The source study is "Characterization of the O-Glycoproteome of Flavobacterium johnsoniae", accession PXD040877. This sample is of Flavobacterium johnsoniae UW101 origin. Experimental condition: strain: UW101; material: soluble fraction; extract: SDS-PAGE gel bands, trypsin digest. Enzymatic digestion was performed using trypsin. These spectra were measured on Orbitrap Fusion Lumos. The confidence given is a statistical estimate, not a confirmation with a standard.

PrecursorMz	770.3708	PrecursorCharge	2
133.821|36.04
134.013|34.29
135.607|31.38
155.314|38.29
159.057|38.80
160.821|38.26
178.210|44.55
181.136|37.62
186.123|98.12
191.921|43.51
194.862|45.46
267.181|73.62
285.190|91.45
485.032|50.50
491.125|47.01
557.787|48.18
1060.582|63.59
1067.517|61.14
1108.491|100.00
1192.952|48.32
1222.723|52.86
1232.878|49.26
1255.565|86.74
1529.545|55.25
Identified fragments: {"b(2)+": 186.123, "b(3)-H2O+": 267.181, "b(3)+": 285.190, "b(9)+": 1067.517, "y(9)+": 1108.491, "y(10)+": 1255.565}
Proposed sequence: GKVFYDKNDNPDK, probability 90%
Modifications: none | Mass error: -6.1 ppm | Protein match: histidine kinase (Fjoh_4842, A5FAC0) | Residues: 654-666